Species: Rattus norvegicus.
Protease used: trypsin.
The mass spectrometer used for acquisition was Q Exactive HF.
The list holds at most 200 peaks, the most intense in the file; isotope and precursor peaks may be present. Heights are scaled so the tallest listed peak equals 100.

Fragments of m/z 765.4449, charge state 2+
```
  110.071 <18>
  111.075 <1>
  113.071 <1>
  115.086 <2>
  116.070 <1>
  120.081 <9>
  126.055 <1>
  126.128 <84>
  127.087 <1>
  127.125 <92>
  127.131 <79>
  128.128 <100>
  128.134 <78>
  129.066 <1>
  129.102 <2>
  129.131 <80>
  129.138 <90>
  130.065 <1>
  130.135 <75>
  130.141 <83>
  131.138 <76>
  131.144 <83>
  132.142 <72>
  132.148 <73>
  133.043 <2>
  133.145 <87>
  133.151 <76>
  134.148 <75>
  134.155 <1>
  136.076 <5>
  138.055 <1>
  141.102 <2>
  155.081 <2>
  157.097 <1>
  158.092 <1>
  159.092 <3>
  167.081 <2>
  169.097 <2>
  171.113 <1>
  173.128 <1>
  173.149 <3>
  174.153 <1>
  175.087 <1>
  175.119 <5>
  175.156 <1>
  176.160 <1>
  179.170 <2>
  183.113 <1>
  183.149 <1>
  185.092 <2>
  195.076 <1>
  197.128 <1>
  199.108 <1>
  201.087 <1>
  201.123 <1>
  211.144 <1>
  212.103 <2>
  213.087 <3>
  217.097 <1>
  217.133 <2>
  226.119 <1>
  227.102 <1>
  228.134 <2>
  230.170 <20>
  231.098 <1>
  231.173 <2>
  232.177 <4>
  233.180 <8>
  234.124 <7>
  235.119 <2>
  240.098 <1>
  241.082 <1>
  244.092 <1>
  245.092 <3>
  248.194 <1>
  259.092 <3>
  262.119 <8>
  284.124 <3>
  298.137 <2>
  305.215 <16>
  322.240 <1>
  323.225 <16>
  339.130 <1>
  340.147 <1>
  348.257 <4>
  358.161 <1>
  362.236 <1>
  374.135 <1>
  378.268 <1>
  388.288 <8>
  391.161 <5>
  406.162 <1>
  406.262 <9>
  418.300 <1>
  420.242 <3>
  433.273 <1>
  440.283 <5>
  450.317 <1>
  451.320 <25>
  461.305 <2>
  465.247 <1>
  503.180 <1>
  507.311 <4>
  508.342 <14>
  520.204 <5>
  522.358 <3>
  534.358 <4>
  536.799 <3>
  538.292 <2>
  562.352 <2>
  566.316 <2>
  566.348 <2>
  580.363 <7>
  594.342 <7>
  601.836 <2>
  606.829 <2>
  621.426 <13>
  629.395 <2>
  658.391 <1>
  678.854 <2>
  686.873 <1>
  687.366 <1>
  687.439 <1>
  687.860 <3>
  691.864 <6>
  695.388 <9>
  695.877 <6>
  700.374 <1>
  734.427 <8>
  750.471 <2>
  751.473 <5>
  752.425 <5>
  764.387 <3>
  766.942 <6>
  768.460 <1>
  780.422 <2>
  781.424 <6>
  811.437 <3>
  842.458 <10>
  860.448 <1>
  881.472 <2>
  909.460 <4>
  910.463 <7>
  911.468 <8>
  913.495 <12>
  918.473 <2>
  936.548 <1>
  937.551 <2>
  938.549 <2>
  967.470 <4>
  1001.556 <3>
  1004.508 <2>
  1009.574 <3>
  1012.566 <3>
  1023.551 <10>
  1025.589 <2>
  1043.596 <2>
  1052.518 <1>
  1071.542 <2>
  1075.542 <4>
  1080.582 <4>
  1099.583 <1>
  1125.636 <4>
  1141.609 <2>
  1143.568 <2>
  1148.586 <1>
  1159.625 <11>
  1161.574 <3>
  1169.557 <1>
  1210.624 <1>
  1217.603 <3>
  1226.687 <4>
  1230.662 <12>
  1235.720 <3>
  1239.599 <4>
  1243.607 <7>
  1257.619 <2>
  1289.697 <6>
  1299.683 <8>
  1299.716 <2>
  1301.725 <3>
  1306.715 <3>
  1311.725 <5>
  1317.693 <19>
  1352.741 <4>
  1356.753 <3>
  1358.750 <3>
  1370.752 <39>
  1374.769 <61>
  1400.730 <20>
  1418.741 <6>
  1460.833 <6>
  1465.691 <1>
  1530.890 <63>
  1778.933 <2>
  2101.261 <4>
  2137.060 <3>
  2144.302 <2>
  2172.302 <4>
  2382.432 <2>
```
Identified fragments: reporter = 126.128; reporter = 127.125; reporter = 127.131; reporter = 128.128; reporter = 128.134; reporter = 129.131; reporter = 129.138; reporter = 130.135; reporter = 130.141; reporter = 131.138; reporter = 131.144; reporter = 132.142; reporter = 132.148; reporter = 133.145; reporter = 133.151; reporter = 134.148; reporter = 134.155; W immonium = 159.092; whole tag = 305.215; a1 = 378.268; b1 = 406.262; y1 = 451.320; b2 = 507.311; y2 = 508.342; a3 = 566.348; b3 = 594.342; y3 = 621.426; y4 = 750.471; a4 = 752.425; b4 = 780.422; a5 = 881.472; b5 = 909.460; y5 = 936.548
Sequence: (tmtpro)-TTSWELGK(tmtpro) (90%)
Modified residues: a TMTpro tag on the N-terminus and a TMTpro tag on K8
Elemental formula: C57[13C]14H114N12[15N]4O20
Calculated mass: 1528.8746 Da
Error: +0.4 ppm
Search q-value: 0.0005
Residues whose order the peaks leave open: none